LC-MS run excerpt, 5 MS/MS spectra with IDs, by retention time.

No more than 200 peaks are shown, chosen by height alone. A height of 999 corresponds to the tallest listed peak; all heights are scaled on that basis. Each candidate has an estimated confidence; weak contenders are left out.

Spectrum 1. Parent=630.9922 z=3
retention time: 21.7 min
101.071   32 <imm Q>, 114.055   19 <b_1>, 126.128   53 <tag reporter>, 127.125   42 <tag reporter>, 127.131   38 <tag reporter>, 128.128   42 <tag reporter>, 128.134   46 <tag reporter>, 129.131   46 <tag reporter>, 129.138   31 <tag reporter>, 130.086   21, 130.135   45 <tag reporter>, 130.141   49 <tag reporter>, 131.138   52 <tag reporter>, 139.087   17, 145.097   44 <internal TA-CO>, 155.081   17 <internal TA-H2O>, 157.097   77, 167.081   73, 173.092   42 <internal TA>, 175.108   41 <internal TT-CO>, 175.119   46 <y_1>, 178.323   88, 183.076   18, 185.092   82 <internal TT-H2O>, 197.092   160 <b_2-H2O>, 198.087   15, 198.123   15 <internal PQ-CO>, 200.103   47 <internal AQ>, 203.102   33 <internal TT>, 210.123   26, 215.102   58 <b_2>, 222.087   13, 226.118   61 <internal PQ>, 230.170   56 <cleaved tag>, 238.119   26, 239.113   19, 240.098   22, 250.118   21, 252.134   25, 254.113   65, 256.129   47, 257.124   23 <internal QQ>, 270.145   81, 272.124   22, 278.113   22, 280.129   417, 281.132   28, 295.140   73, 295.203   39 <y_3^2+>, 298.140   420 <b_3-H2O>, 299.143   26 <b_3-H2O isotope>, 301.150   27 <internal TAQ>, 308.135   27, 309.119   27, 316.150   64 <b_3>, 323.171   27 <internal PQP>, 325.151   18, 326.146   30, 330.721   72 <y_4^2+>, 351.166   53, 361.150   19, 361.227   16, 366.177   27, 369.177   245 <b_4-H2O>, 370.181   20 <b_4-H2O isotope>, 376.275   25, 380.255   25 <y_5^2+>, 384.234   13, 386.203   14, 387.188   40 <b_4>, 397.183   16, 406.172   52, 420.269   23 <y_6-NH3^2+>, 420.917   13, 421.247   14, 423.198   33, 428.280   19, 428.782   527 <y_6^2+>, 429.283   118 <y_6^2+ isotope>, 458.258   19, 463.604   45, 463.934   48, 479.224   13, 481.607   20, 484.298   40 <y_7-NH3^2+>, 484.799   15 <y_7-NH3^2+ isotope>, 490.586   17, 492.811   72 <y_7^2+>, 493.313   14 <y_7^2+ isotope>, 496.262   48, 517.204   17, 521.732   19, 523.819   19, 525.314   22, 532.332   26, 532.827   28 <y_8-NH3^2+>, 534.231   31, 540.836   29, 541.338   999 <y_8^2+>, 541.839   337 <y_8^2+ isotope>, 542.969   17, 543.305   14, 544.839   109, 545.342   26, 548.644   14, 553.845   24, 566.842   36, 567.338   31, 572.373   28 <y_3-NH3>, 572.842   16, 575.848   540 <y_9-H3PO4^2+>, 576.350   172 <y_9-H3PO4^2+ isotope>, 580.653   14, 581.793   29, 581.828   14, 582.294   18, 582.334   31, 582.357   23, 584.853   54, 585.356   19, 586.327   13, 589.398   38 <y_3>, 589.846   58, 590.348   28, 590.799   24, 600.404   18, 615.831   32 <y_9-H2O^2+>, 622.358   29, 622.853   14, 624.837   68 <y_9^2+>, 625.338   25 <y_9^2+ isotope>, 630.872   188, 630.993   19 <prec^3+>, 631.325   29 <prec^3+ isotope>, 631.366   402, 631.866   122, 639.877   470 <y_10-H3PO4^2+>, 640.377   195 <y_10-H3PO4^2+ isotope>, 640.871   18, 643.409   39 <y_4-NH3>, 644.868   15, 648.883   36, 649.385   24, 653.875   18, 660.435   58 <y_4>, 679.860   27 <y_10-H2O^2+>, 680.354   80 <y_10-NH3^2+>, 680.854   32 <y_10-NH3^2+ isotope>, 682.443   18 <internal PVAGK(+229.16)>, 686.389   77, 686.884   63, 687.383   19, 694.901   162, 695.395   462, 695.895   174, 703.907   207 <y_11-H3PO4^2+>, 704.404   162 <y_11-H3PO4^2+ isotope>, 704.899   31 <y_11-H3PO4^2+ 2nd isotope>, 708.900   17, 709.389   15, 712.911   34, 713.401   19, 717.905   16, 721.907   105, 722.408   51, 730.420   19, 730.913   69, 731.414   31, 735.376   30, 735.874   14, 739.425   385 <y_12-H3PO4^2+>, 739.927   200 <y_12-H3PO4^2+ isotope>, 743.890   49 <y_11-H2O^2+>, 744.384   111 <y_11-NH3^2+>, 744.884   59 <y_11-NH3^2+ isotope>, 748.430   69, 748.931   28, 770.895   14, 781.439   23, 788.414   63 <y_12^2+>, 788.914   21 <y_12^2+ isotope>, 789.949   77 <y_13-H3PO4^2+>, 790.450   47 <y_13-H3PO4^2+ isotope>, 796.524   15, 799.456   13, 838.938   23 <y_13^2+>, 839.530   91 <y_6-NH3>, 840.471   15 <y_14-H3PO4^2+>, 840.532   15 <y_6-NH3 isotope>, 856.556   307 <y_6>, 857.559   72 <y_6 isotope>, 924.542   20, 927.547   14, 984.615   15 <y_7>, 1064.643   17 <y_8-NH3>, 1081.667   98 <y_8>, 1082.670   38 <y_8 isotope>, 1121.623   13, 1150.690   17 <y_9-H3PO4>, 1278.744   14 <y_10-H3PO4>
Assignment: (+42.01)-ATTAQQS(+79.97)PQPVAGK(+229.16)R
Match probability: 99%

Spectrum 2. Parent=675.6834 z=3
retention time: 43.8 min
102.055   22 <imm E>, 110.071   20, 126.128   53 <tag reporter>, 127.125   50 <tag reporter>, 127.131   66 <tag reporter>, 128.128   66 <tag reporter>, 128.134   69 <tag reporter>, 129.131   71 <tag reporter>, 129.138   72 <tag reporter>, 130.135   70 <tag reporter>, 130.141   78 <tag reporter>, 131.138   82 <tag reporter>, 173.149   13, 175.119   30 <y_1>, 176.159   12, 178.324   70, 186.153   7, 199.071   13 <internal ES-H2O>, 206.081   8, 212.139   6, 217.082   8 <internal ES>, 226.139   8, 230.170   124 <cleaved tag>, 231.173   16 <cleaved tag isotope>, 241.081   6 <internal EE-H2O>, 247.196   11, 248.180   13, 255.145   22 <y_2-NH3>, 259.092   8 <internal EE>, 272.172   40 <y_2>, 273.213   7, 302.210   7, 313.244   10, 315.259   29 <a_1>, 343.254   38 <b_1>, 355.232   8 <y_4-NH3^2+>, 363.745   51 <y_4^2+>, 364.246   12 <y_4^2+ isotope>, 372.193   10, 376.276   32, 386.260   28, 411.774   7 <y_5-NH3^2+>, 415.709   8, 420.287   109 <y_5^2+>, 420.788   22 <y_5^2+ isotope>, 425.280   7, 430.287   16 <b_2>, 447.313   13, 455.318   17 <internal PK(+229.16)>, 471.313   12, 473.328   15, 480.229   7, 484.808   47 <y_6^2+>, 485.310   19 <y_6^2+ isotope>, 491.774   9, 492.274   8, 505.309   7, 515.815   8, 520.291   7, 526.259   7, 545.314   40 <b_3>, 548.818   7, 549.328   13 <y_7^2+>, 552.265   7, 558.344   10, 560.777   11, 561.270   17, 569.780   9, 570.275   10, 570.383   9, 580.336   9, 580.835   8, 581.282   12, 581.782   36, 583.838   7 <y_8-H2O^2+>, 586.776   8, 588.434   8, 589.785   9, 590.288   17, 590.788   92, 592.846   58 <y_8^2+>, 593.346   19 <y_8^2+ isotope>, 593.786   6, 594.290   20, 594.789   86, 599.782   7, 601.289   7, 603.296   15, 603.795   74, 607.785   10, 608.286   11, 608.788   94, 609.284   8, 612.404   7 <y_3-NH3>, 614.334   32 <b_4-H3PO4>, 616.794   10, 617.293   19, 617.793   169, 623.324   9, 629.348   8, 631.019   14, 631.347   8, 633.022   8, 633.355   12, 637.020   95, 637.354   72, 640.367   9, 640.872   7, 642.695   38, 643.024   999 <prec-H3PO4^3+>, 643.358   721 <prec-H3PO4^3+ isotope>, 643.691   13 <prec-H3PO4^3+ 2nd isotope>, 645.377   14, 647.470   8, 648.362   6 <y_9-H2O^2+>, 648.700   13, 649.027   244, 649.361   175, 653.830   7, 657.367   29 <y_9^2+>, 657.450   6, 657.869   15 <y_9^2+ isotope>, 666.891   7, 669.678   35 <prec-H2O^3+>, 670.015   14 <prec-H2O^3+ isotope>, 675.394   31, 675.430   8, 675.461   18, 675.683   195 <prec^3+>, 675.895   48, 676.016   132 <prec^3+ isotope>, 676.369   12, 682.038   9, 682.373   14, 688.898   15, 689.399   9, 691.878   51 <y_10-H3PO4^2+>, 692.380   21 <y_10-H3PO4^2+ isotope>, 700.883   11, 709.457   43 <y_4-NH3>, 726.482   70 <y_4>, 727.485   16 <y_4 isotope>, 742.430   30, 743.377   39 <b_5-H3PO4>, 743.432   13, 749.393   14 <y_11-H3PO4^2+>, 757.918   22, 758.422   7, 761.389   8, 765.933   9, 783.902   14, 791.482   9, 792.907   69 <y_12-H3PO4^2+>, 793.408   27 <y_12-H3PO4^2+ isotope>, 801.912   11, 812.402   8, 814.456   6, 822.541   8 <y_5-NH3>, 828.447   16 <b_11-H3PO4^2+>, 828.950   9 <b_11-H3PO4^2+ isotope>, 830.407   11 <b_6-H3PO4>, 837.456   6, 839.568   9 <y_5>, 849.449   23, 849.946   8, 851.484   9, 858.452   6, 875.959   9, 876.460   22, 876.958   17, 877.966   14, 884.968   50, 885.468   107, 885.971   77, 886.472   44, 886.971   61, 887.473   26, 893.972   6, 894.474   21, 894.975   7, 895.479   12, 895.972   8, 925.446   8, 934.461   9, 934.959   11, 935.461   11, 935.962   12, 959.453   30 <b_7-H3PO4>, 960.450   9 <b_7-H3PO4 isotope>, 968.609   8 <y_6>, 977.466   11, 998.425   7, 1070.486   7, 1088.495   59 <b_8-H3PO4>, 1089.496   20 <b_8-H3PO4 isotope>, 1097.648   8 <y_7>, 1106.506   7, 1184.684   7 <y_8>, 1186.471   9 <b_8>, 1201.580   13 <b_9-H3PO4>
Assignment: (+229.16)-ISDS(+79.97)ESEELPK(+229.16)PR
Match probability: 98%

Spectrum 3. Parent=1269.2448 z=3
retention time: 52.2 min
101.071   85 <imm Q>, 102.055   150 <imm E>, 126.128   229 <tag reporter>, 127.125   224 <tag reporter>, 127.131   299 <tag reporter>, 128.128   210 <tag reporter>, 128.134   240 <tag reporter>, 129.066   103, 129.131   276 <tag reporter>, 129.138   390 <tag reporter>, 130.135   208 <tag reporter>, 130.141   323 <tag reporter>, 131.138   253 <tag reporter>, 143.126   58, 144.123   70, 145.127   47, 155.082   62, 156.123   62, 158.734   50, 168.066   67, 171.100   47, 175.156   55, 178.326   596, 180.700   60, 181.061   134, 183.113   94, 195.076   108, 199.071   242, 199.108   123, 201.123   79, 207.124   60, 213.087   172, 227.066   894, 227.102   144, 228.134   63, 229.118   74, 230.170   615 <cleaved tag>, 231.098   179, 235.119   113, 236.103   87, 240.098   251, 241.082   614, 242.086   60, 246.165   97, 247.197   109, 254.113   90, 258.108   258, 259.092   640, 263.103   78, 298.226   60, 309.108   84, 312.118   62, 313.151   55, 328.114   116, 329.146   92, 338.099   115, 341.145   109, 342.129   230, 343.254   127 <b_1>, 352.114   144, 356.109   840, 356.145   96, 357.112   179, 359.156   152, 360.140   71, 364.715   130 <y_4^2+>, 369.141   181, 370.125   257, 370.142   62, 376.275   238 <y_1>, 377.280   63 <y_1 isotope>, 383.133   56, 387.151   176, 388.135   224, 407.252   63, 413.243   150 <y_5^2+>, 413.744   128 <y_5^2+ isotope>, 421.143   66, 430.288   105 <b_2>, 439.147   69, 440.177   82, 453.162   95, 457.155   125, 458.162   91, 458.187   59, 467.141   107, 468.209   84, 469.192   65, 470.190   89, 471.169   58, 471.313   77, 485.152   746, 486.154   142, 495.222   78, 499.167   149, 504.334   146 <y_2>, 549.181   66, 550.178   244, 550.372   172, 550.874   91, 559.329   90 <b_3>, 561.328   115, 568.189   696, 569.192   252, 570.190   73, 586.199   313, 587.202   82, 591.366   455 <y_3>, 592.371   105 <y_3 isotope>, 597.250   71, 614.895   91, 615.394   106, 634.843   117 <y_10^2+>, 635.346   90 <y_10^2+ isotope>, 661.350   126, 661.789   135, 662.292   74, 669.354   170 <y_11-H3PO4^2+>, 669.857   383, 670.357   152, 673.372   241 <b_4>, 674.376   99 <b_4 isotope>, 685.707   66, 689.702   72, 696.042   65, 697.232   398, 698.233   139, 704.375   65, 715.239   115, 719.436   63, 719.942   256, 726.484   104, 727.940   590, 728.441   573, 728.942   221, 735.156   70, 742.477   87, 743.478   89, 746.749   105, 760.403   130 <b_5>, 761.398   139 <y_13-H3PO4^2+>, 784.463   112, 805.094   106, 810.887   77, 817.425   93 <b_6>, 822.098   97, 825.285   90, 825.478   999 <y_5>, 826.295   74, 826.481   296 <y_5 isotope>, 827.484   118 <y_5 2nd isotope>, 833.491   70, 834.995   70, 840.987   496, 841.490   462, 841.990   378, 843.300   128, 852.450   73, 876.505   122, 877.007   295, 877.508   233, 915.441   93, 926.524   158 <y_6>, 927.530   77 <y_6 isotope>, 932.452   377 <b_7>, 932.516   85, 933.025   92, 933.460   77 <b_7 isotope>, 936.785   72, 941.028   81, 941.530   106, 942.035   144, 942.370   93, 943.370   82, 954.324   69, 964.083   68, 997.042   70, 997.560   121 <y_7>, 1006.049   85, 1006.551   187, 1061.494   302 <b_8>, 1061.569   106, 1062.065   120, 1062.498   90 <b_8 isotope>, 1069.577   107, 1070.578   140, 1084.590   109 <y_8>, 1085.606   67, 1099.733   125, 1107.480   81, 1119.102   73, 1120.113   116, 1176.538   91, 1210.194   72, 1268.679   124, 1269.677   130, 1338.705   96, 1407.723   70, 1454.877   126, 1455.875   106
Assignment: (+229.16)-LSENSGDENM(+15.99)SDVTFDSLPSS(+79.97)PSSATPHSQK(+229.16)
Match probability: 85%
Next best: (+229.16)-LSENSGDENM(+15.99)SDVTFDSLPS(+79.97)SPSSATPHSQK(+229.16), 5%; (+229.16)-LSENSGDENM(+15.99)SDVTFDSLPSSPS(+79.97)SATPHSQK(+229.16), 5%
Positional isomers that this scan does not fully resolve.

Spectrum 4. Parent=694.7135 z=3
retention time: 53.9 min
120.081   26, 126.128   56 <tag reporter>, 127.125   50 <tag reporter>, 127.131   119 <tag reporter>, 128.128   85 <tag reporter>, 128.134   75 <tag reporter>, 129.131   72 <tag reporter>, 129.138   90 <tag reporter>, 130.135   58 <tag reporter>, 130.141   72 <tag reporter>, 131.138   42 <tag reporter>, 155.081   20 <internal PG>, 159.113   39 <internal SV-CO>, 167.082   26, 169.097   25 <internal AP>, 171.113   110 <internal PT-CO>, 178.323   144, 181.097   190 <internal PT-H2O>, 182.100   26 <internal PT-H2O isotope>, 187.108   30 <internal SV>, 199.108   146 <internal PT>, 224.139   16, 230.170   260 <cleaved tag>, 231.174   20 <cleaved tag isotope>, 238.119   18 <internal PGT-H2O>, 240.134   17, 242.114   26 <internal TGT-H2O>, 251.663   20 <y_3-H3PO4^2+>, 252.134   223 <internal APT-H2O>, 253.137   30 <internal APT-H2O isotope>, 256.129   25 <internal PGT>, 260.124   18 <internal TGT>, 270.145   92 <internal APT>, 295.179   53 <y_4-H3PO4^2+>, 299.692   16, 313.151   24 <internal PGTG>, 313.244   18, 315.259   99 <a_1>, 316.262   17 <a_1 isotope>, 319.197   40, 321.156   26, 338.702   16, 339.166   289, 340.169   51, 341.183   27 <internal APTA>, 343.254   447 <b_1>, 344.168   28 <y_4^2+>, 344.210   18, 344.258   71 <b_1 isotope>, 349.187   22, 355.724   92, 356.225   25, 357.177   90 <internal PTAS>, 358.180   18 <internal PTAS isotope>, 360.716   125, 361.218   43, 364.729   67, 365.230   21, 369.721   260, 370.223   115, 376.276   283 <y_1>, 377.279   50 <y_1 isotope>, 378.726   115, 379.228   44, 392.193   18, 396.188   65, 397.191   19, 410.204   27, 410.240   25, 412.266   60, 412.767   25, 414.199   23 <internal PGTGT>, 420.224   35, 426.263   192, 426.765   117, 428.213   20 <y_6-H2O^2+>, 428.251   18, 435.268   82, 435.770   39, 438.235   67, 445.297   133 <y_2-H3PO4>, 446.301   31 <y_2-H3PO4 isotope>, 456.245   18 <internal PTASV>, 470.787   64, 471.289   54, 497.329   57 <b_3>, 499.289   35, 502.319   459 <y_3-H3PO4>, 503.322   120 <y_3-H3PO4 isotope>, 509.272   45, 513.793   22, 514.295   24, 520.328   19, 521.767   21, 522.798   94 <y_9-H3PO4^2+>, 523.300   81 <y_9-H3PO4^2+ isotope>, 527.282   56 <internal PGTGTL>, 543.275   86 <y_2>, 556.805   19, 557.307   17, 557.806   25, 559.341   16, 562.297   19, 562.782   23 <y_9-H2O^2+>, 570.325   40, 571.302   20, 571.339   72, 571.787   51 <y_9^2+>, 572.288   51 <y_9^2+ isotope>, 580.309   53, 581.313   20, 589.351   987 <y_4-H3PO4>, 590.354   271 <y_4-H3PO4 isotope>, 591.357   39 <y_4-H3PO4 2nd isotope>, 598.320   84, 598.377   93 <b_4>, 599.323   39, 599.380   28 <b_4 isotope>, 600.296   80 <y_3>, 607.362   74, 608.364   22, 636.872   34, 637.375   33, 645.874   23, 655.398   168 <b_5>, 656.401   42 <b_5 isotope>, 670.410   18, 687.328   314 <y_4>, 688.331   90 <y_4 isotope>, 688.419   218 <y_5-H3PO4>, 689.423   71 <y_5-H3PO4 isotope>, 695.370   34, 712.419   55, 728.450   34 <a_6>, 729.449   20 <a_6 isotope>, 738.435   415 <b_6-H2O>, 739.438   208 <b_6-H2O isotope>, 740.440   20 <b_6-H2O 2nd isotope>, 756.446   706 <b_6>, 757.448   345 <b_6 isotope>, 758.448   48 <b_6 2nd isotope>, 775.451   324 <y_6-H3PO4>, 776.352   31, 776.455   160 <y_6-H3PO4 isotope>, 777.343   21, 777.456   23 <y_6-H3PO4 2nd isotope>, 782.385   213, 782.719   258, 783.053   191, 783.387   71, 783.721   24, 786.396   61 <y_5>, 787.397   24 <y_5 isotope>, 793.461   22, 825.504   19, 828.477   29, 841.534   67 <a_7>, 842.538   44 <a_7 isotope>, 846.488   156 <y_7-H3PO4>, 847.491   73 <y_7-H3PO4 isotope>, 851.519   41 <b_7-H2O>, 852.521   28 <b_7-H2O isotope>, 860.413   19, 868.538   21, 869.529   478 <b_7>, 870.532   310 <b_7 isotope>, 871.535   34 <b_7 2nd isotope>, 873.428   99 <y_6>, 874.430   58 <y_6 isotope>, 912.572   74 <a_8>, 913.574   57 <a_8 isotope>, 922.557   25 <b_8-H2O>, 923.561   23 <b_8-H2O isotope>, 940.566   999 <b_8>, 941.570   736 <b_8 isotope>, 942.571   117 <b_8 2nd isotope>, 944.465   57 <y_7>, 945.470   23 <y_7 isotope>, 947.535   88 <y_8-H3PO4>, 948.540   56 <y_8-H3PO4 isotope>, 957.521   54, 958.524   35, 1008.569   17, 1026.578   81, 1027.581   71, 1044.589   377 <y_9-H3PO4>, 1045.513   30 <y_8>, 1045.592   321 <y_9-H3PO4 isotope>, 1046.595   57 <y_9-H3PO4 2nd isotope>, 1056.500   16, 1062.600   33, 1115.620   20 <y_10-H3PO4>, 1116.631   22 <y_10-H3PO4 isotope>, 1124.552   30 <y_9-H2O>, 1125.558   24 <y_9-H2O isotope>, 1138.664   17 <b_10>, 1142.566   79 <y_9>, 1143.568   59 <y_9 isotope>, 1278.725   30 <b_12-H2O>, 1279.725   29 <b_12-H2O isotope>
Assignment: (+229.16)-IPGTGTLAPTASVSGS(+79.97)K(+229.16)
Match probability: 99%

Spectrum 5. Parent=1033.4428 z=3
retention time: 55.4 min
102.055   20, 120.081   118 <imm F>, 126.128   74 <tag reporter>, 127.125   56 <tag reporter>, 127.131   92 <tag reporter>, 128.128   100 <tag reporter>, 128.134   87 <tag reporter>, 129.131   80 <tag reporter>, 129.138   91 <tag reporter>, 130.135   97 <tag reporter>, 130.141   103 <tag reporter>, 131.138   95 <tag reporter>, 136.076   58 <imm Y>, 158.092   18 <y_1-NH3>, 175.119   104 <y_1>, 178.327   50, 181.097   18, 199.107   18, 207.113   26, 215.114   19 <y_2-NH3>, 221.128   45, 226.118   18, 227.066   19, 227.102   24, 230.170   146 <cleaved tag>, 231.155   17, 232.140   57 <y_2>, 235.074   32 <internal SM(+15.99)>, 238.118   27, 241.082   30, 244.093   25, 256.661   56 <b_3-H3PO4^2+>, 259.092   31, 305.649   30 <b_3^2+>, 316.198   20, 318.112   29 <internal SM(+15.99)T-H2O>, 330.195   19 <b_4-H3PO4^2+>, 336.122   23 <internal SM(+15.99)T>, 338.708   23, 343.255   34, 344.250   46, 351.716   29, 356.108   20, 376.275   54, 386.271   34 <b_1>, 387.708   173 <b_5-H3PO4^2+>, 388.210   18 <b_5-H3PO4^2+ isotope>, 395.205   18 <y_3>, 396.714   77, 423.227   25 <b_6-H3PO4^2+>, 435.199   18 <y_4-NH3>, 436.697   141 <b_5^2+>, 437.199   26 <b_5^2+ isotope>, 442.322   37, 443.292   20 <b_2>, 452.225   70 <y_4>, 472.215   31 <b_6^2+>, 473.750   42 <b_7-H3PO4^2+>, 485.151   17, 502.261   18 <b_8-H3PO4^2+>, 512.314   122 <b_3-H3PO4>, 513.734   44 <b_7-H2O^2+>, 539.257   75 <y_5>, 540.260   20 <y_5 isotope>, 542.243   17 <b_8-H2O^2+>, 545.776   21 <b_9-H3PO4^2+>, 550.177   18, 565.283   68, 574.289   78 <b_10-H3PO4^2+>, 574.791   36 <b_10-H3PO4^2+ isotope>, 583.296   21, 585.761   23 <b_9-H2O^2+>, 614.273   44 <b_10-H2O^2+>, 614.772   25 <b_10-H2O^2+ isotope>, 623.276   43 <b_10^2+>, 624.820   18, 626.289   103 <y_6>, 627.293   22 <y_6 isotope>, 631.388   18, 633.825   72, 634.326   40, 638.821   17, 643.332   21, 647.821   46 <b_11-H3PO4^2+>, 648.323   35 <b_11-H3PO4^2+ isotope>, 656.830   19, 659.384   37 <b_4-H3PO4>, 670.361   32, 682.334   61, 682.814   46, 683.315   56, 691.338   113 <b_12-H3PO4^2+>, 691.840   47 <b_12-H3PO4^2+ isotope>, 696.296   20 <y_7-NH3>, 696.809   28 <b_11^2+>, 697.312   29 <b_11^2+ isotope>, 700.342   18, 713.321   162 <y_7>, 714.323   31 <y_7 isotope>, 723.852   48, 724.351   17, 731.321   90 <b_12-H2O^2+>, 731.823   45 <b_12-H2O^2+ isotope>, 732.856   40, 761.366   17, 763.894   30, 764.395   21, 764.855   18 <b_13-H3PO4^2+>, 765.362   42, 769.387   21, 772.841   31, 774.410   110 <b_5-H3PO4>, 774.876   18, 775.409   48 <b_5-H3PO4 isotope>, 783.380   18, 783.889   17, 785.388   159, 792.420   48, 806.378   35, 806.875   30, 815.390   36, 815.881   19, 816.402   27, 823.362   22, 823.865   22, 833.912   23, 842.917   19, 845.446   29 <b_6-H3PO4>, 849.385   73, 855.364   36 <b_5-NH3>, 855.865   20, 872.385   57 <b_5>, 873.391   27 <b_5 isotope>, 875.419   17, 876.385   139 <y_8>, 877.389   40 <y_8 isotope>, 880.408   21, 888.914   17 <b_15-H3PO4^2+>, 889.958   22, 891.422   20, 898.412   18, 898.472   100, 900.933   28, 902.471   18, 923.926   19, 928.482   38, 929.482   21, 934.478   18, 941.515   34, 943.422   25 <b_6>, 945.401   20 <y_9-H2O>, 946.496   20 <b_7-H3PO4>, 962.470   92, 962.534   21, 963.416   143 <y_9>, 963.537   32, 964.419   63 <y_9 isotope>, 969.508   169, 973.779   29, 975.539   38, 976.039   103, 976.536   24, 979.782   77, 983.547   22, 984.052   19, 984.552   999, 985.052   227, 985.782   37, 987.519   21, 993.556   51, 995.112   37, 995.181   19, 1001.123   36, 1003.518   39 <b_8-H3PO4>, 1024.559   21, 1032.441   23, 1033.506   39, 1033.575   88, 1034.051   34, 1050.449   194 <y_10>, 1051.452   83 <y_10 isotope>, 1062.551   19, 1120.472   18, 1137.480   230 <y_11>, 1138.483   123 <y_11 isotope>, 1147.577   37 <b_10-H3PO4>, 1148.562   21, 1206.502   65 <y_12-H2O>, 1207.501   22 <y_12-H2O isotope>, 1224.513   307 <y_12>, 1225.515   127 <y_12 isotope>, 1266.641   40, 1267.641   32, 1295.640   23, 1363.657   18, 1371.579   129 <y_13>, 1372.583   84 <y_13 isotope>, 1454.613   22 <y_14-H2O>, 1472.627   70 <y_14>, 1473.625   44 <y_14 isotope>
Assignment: (+229.16)-RGS(+79.97)FDATGSGFSM(+15.99)TFSSSSYSSSGYGR
Match probability: 99%

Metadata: The sample was obtained from Mus musculus. Experimental condition: strain: C57BL/6J; material: quadriceps muscle; extract: TiO2 phosphopeptide enrichment (acetyl-lysine flow-through); sex: male; mixed groups: young, aged, aged + Corylin, pooled reference. Proteolysis: trypsin. The mass spectrometer was Orbitrap Fusion Lumos.